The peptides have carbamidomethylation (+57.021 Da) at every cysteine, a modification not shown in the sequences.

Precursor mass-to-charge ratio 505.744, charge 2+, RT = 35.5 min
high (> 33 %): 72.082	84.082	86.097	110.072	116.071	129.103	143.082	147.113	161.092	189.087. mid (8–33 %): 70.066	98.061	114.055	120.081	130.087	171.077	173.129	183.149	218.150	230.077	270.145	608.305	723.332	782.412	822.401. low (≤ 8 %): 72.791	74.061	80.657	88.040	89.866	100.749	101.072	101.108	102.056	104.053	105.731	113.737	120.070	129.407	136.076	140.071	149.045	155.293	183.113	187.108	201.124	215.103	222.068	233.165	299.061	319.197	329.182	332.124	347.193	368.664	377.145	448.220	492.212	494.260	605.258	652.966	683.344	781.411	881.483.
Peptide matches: {"STVDNFEAK": "very high, 99%"}
Mods: none; Calculated mass: 1009.4716 Da; Matched intensity: 65%; Bond coverage: 7 of 8; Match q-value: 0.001; Order not shown by the fragments: S1-T2
Fragment annotation: [(72.08, "immonium V"), (74.06, "immonium T"), (84.08, "immonium K-NH3"), (88.04, "immonium D"), (101.11, "immonium K"), (102.06, "immonium E"), (120.08, "immonium F"), (129.10, "y1-H2O"), (130.09, "y1-NH3"), (147.11, "y1"), (161.09, "a2"), (171.08, "b2-H2O"), (187.11, "int. VD-CO"), (189.09, "b2"), (201.12, "y2-NH3"), (215.10, "int. VD"), (218.15, "y2"), (230.08, "int. DN"), (270.15, "b3-H2O"), (329.18, "y3-H2O"), (347.19, "y3"), (377.15, "int. DNF"), (494.26, "y4"), (608.31, "y5"), (723.33, "y6"), (822.40, "y7")]

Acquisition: Protein cleavage by trypsin. Instrument for these spectra: Q Exactive.